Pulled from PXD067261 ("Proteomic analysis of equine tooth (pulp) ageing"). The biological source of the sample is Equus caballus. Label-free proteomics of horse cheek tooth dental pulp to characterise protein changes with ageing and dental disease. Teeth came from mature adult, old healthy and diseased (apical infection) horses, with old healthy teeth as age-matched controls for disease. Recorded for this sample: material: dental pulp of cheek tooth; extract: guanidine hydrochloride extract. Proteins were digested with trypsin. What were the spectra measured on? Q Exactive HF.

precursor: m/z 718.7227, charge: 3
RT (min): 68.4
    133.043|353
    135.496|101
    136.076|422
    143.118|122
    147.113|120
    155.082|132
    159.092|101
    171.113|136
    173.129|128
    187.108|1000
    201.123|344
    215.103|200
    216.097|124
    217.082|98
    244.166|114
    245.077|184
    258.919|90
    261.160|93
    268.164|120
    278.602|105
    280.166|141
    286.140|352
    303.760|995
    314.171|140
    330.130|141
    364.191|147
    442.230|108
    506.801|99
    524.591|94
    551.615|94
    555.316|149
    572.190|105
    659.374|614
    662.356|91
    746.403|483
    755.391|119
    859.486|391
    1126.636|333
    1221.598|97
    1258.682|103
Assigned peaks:
133.043,imm(C(cam))
143.118,a2
147.113,y1
171.113,b2
268.164,internal PGL
286.140,b3
314.171,internal IAE
442.230,b5
555.316,b6
659.374,y6
746.403,y7
755.391,b8
859.486,y8
1126.636,y11
Top candidate: LGDVGIAELC(cam)PGLLSPSSQLK (99%)
Modified residues: carbamidomethylation on C10
Monoisotopic mass: 2153.1402 Da
Explained intensity: 40%
Bond coverage: 10 of 20
From protein: Ribonuclease inhibitor (RNH1, A0A3Q2GW51)
Residues: 461-481
Organism: Equus caballus
Measured neutral mass: 2153.146 Da